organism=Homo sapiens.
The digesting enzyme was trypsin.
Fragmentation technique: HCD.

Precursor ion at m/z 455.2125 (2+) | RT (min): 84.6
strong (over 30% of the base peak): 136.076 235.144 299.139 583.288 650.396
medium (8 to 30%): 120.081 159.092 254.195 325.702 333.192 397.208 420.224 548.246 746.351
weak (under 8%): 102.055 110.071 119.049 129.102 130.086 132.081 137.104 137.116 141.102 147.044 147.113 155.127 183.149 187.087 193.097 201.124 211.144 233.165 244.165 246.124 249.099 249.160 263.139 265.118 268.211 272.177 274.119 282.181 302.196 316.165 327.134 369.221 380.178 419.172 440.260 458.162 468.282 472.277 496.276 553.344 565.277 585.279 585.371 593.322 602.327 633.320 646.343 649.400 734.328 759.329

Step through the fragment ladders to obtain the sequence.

The 2+ precursor ion, m/z 455.2125, has neutral mass 908.410 Da.

The y ions, taken from the C-terminus, build up from water plus a proton (19.018):
y1 147.113: +128.095 = K
y2 333.192: +186.079 = W
y3 420.224: +87.032 = S
y4 583.288: +163.064 = Y
y5 746.351: +163.063 = Y
From the last y ion to the intact peptide (MH+): 163.07 = Y

We match the spectrum to YYYSWK, calculated mass 908.407 Da.

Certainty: confident
Peak assignments: 147.11 (y1) | 333.19 (y2) | 420.22 (y3) | 583.29 (y4) | 746.35 (y5) | 327.13 (b2) | 129.10 (y1-H2O) | 130.09 (y1-NH3) | 316.17 (y2-NH3) | 565.28 (y4-H2O) | 299.14 (a2) | 246.12 (int. SW-CO) | 274.12 (int. SW) | 136.08 (imm. Y) | 159.09 (imm. W)